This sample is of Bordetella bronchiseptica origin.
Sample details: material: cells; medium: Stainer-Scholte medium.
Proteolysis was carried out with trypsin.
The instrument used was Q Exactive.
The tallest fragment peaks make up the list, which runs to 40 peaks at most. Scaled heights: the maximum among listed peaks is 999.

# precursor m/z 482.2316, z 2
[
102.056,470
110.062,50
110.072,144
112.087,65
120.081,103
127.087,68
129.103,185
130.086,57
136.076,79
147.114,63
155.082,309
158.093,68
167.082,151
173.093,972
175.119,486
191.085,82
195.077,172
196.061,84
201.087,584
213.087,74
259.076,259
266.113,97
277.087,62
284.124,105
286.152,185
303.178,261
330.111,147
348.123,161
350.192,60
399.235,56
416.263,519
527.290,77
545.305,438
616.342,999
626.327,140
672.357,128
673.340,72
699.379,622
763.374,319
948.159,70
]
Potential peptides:
- AEM[Oxidation]AELQR (prob. 0.99)
Mods: oxidation on M3 | Calculated monoisotopic mass: 962.4491 Da | Precursor mass error: -0.5 ppm | Matched intensity: 76% | Bonds covered: 6 of 7 | Protein: Chaperone protein ClpB (clpB, Q7WHB6) | Position in protein: 483-490 | Protein's organism: Bordetella bronchiseptica | Neutral mass: 962.449 Da
Assigned peaks: 102.056 imm(E), 112.087 imm(R-NH3), 158.093 y1-NH3, 173.093 a2, 175.119 y1, 201.087 b2, 259.076 EM[Oxidation]-H2O internal, 277.087 EM[Oxidation] internal, 284.124 b3-CH4SO, 286.152 y2-NH3, 303.178 y2, 330.111 b3-H2O, 348.123 b3, 399.235 y3-NH3, 416.263 y3, 527.290 y4-H2O, 545.305 y4, 616.342 y5, 699.379 y6-CH4SO, 763.374 y6